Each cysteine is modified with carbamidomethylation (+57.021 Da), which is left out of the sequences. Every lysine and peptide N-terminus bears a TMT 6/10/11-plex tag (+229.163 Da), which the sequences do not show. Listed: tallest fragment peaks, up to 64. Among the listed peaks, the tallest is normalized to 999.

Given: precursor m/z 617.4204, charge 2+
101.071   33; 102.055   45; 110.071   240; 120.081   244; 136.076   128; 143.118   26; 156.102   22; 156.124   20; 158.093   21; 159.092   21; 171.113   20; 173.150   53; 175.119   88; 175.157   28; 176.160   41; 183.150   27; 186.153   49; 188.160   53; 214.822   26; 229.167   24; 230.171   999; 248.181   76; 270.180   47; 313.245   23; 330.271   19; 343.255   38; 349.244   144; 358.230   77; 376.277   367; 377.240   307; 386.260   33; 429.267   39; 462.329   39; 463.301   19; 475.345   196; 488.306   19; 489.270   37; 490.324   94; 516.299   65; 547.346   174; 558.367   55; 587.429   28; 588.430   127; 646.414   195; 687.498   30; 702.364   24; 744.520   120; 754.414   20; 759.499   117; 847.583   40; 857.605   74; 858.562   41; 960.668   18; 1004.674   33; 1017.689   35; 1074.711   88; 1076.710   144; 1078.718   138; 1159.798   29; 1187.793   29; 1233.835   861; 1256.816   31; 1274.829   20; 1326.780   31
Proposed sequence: FLGVIVK - 99%
PTMs: only the fixed ones
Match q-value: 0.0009
Protein: Zinc finger protein 280C (ZNF280C, Q8ND82)
Protein positions: 267-273
Protein's organism: Homo sapiens
Interpreted peaks: 376.277 is y1 +K, 475.345 is y2 +V, 588.430 is y3 +I, 687.498 is y4 +V, 744.520 is y5 +G, 857.605 is y6 +L, 377.240 is b1 +F, 490.324 is b2 +L, 547.346 is b3 +G, 646.414 is b4 +V, 759.499 is b5 +I, 858.562 is b6 +V, 349.244 is a1, 462.329 is a2, 1233.835 is prec, 270.180 is internal-LGV, 120.081 is F immonium, 230.171 is whole tag

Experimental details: The sample under study is from Homo sapiens. Conditions of this sample: strain: iPSC line with NKX2-1 GFP and SFTPC tdTomato reporters; material: iPSC-derived alveolar epithelial type 2 cells; genotype: doxycycline-inducible KRAS G12D in AAVS1; extract: whole proteome; tmt mix: doxycycline vs vehicle. Peptides were produced with trypsin as the protease. Acquisition instrument: Q Exactive HF-X. Note that fragments of known charge are reported as if singly charged.